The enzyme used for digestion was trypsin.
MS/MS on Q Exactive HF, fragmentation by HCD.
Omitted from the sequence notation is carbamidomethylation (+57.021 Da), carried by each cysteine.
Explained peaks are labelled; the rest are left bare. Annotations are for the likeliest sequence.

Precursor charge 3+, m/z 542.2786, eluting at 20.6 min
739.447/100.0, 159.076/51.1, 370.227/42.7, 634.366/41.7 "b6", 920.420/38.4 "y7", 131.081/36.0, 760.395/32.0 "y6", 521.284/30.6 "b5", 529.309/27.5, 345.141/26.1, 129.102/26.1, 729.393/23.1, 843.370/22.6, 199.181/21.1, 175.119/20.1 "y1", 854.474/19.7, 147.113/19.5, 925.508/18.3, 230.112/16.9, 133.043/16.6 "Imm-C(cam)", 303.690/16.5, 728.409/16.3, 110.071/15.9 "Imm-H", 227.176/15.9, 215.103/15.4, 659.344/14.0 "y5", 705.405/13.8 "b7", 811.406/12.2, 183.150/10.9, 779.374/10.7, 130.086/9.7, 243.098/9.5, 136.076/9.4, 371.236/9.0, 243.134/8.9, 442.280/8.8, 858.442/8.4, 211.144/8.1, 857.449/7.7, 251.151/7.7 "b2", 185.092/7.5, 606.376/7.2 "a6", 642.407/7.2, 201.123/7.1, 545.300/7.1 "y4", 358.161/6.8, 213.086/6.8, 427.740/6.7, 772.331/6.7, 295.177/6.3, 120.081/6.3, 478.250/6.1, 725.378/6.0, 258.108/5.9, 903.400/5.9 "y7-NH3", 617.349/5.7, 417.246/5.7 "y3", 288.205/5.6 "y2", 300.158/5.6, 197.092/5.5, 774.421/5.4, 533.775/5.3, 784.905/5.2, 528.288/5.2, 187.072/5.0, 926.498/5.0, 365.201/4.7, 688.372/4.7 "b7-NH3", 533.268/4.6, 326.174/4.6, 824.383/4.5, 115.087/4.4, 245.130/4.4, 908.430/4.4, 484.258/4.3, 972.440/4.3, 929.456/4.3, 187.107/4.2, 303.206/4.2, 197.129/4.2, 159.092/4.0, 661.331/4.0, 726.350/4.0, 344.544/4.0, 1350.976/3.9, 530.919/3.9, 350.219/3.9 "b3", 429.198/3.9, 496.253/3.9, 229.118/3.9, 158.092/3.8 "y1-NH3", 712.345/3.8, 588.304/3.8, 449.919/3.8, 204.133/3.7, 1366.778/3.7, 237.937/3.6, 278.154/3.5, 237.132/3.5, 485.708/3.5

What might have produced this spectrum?
LHVGNIACTNQELR
Est. probability: 99%
Probable second peptide in the scan: SAADPLSAPVR (2+, m/z 542.30): 159.076 b2 | 230.112 b3 | 345.141 b4 | 442.280 y4 | 529.309 y5 | 739.447 y7 | 854.474 y8 | 925.508 y9